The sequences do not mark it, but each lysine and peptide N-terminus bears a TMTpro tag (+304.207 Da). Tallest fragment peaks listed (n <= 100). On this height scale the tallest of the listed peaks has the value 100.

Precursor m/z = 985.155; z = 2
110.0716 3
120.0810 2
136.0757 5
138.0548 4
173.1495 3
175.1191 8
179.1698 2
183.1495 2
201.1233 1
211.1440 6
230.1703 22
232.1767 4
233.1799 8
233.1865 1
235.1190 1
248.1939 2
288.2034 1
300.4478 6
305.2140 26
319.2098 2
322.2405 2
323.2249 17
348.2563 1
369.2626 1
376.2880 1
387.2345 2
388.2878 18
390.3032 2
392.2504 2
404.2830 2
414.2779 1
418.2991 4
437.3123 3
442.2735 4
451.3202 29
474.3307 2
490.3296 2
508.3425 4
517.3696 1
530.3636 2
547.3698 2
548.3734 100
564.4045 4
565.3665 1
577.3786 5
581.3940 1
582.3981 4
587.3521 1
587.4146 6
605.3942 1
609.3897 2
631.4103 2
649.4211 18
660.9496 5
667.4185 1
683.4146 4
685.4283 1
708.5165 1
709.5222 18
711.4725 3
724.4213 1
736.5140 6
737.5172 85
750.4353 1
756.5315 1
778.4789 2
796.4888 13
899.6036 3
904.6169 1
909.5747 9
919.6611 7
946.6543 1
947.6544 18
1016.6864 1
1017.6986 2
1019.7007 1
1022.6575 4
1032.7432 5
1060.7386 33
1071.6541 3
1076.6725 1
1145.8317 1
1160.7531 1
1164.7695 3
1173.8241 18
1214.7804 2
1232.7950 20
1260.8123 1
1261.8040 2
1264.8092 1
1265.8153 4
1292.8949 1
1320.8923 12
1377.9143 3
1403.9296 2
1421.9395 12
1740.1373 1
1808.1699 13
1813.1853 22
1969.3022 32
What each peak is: 451.32 = y1 +K; 548.37 = y2 +P; 649.42 = y3 +T; 796.49 = y4 +F; 909.57 = y5 +I; 1022.66 = y6 +I; 1232.80 = y8 +PL; 737.52 = b1 +K; 947.65 = b3 +PL; 1060.74 = b4 +I; 1173.82 = b5 +I; 587.41 = b5(2+); 1320.89 = b6 +F; 660.95 = b6(2+); 1421.94 = b7 +T; 711.47 = b7(2+); 530.36 = y2-18; 631.41 = y3-18; 778.48 = y4-18; 1214.78 = y8-18; 1403.93 = b7-18; 709.52 = a1; 919.66 = a3; 1032.74 = a4; 1145.83 = a5; 1292.89 = a6; 1969.30 = p; 183.15 = internal PL-28; 211.14 = internal PL; 437.31 = internal PLII; 685.43 = internal PLIIFT; 120.08 = Imm-F; 305.21 = cleaved tag
Candidate: KPLIIFTPK, 0.99
Theoretical neutral mass: 1968.2957 Da | Bond coverage: 7 of 8 | Measured neutral mass: 1968.295 Da

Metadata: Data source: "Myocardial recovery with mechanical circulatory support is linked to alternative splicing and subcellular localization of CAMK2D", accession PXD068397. Biological source: Homo sapiens. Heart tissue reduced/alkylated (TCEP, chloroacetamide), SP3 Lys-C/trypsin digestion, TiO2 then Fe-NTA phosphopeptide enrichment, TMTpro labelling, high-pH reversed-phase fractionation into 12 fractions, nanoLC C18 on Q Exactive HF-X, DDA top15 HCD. Peptides were produced with trypsin as the protease. Mass spectrometer: Q Exactive HF-X. Fragments with a clear isotope pattern were recalculated as singly charged ions.